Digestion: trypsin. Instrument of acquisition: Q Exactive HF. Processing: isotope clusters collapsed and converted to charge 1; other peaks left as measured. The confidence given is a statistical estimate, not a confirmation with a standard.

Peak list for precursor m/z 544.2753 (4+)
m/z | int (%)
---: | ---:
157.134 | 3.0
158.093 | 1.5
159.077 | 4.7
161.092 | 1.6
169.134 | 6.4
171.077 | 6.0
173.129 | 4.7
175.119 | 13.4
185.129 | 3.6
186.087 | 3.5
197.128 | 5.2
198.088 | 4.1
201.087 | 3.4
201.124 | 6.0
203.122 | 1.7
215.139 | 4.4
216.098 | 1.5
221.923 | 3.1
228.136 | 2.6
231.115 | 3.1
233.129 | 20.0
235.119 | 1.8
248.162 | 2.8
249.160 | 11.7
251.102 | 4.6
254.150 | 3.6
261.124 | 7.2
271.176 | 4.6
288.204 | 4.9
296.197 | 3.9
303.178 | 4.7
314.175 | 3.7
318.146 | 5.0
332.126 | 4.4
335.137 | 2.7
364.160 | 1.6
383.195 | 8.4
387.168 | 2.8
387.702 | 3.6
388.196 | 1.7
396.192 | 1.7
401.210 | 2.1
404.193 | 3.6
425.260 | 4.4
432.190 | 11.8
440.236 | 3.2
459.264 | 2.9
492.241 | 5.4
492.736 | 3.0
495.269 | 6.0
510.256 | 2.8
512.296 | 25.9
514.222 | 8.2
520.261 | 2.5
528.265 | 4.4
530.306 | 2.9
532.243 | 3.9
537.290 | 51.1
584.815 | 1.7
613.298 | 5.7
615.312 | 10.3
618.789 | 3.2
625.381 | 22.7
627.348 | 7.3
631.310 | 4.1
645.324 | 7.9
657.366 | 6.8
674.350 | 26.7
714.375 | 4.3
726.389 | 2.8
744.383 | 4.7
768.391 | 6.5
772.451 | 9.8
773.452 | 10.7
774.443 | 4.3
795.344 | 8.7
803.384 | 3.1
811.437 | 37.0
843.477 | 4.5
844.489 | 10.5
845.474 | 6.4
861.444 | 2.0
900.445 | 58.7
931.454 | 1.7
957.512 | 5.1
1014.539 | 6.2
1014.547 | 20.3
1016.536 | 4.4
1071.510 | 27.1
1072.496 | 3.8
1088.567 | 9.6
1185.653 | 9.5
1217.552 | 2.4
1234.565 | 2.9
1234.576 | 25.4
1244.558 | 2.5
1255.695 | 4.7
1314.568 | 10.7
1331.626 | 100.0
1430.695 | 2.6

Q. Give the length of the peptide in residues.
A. It has 19 residues.

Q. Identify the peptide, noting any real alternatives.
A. LSLAEMVVPYGNPEHPHQR
Probability: 0.99

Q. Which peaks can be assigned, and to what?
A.
- int. LA-CO, 157.134
- y1-NH3, 158.093
- int. VP-CO, 169.134
- a2, 173.129
- y1, 175.119
- int. LA, 185.129
- int. VP, 197.128
- int. AE, 201.087
- b2, 201.124
- int. MV-CO, 203.122
- int. MV, 231.115
- int. PY-CO, 233.129
- int. HP, 235.119
- int. PY, 261.124
- b3-H2O, 296.197
- y2, 303.178
- int. PYG, 318.146
- int. AEM, 332.126
- int. YGN, 335.137
- int. PEH, 364.160
- int. PYGN, 432.190
- y3, 440.236
- int. VVPY, 459.264
- y4-NH3, 520.261
- y4, 537.290
- b6, 645.324
- y5, 674.350
- b7-H2O, 726.389
- y6, 803.384
- y7, 900.445
- y9, 1071.510
- y10-NH3, 1217.552
- y10, 1234.576
- y11, 1331.626
- y12, 1430.695